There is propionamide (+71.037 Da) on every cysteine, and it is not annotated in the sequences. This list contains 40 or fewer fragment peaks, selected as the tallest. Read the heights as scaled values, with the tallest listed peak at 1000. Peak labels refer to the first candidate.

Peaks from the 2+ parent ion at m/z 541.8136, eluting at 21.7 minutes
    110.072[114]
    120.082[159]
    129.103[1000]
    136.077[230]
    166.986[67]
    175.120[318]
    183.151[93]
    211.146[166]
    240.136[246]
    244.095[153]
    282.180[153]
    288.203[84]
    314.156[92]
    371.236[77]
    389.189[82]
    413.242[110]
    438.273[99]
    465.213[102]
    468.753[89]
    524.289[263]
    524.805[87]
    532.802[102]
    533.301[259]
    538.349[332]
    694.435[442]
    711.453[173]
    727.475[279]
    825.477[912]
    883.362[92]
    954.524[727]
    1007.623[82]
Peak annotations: {"175.120": "y1 +R", "288.203": "y2 +L", "538.349": "y4 +HI", "694.435": "y6 +GV", "825.477": "y7 +M", "413.242": "y7(2+)", "954.524": "y8 +E", "389.189": "b3 +KEM", "468.753": "y8-H2O(2+)", "240.136": "b2-H2O", "532.802": "p-H2O(2+)", "533.301": "p-NH3(2+)", "110.072": "immonium H"}
Candidate: KEMGVHILR (99%)
PTMs: none; Calculated monoisotopic mass: 1081.6066 Da; Explained intensity: 53%; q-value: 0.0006; Neutral mass: 1081.613 Da; Termini: one end was not made by the enzyme

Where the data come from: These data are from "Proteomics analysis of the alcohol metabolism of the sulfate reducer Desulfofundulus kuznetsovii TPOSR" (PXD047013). Species sampled: Desulfofundulus sp. TPOSR. Enzymatic digestion was performed using trypsin. Spectra were recorded on Orbitrap Exploris 480 using HCD fragmentation.